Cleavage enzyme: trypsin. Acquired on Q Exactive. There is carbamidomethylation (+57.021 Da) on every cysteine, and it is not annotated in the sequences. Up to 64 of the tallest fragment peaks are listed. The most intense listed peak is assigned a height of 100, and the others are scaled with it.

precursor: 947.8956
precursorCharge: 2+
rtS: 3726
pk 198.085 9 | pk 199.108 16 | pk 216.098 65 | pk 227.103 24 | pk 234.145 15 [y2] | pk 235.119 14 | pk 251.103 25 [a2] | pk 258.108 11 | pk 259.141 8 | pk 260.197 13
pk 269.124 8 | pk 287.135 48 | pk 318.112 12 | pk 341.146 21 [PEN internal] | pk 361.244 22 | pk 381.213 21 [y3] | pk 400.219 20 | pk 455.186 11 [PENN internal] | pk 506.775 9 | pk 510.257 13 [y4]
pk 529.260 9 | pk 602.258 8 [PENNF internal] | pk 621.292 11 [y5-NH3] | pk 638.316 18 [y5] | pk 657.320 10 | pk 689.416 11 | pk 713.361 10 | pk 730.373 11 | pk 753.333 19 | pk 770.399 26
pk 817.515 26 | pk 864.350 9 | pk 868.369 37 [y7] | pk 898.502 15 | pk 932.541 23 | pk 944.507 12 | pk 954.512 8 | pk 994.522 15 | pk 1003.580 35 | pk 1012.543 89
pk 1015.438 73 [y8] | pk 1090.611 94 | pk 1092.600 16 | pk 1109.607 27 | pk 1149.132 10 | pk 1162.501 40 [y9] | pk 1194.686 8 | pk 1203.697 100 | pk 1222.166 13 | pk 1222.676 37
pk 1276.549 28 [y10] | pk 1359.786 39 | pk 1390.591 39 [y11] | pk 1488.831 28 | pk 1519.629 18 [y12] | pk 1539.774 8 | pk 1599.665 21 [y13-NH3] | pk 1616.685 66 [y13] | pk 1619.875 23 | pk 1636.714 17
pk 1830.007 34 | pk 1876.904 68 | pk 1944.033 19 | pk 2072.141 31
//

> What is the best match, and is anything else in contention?
DYPENNFFDDQEFSK
Posterior probability: 99%
Likely also present: NTAIEQLKNPIMEGVLSADKNTITIK, charge 3, m/z 947.85; its peaks: 216.098 (b2), 260.197 (y2), 287.135 (b3), 361.244 (y3), 400.219 (b4), 529.260 (b5), 657.320 (b6), 689.416 (y6), 817.515 (y7), 898.502 (b8), 932.541 (y8), 1003.580 (y9), 1012.543 (b9), 1090.611 (y10), 1203.697 (y11), 1222.676 (b11), 1359.786 (y13), 1488.831 (y14), 1619.875 (y15), 1830.007 (y17), 2072.141 (y19)